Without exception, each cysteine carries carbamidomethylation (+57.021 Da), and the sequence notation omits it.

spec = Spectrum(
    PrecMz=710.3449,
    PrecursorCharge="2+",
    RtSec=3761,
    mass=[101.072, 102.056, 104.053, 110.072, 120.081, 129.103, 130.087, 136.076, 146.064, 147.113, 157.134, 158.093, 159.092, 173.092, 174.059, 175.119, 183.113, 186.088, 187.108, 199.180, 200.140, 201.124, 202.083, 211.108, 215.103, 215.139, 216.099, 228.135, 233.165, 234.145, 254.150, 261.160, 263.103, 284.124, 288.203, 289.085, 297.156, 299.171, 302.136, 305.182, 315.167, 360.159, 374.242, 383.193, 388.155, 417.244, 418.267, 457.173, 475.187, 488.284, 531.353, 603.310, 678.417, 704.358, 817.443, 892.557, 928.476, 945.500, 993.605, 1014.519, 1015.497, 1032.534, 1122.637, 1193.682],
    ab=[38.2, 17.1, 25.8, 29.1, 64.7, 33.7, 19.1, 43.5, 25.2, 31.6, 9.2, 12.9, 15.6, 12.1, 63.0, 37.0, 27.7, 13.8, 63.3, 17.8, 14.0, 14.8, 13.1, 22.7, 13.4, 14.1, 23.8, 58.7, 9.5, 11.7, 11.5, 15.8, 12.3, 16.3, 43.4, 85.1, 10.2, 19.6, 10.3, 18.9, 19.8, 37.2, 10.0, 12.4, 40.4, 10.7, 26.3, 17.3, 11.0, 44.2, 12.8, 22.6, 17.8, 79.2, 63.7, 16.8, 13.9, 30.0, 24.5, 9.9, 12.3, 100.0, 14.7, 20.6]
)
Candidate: (ac)-MDVSQLTDAELR (0.99)
Mods: acetylation on the N-terminus
Formula: C58H98N16O23S
Monoisotopic mass: 1418.6711 Da
Precursor error: +2.9 ppm
Matched intensity: 58%
Backbone bonds with an ion: 11 of 11
Precursor neutral mass: 1418.675 Da
Residues whose order the peaks leave open: none
Ion assignments: 1032.534 -> y9; 289.085 -> b2; 704.358 -> y6; 817.443 -> y7; 187.108 -> internal-VS; 174.059 -> b1; 488.284 -> y4; 288.203 -> y2; 388.155 -> b3; 101.072 -> Imm-Q; 360.159 -> a3; 175.119 -> y1; 945.500 -> y8; 104.053 -> Imm-M; 146.064 -> a1; 216.099 -> internal-SQ; 603.310 -> y5; 315.167 -> internal-VSQ; 457.173 -> b4-H2O; 102.056 -> Imm-E; 284.124 -> internal-DVS-H2O; 215.139 -> internal-LT; 928.476 -> y8-NH3; 215.103 -> internal-DV; 158.093 -> y1-NH3; 475.187 -> b4; 417.244 -> y3; 302.136 -> internal-DVS; 297.156 -> internal-VSQ-H2O; 1014.519 -> y9-H2O
Probably mixed in: LNAETTLFIIASK, 2+, precursor 710.91. Ions: 147.113 -> y1; 228.135 -> b2; 234.145 -> y2; 299.171 -> b3; 305.182 -> y3; 418.267 -> y4; 531.353 -> y5; 678.417 -> y6; 892.557 -> y8; 993.605 -> y9; 1122.637 -> y10; 1193.682 -> y11

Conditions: Proteins were subjected to digestion with trypsin. Precursor fragmentation: HCD.